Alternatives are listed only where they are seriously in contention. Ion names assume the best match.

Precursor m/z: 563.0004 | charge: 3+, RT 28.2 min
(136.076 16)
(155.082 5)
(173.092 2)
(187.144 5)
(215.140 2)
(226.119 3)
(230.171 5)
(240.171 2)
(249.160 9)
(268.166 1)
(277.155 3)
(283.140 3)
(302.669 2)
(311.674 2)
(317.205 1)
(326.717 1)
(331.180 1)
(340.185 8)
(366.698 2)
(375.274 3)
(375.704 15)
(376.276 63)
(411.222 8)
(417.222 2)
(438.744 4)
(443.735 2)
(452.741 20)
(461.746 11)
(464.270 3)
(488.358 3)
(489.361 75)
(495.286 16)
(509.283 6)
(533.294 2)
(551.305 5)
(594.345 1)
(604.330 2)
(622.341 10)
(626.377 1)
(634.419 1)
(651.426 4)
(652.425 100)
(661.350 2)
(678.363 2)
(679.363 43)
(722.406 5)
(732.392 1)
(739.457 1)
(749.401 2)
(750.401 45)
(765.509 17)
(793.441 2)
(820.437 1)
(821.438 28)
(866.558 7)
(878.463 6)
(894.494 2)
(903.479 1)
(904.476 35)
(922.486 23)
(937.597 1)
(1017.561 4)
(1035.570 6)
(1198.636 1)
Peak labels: 376.28 [y(1)] | 489.36 [y(2)] | 652.43 [y(3)] | 326.72 [y(3)^2] | 765.51 [y(4)] | 866.56 [y(5)] | 937.60 [y(6)] | 317.21 [b(1)] | 464.27 [b(2)] | 551.31 [b(3)] | 622.34 [b(4)] | 679.36 [b(5)] | 750.40 [b(6)] | 821.44 [b(7)] | 922.49 [b(8)] | 1035.57 [b(9)] | 1198.64 [b(10)] | 634.42 [y(3)-18] | 533.29 [b(3)-18] | 604.33 [b(4)-18] | 661.35 [b(5)-18] | 732.39 [b(6)-18] | 904.48 [b(8)-18] | 1017.56 [b(9)-18] | 594.35 [a(4)] | 722.41 [a(6)] | 793.44 [a(7)] | 894.49 [a(8)] | 155.08 [internal AT-18] | 173.09 [internal AT] | 187.14 [internal TL-28] | 215.14 [internal TL] | 249.16 [internal LY-28] | 277.16 [internal LY] | 136.08 [Y immonium] | 230.17 [whole tag]
Sequence: [TMT6plex]-SFSAGAATLYIK[TMT6plex], 99%
Mods: a TMT 6/10/11-plex tag on the N-terminus and a TMT 6/10/11-plex tag on K12
Chemical formula: C73[13C]8H129N15[15N]2O21
Share of listed intensity explained: 80%
Backbone bonds with an ion: 11 of 11
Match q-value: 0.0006
Precursor neutral mass: 1685.979 Da
Order taken from the database: none

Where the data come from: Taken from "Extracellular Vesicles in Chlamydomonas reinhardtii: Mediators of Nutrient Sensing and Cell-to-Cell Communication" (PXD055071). Organism: Chlamydomonas reinhardtii. Sample details: material: extracellular vesicles from culture medium. The digest was prepared with trypsin. Acquisition: HCD on Orbitrap Fusion.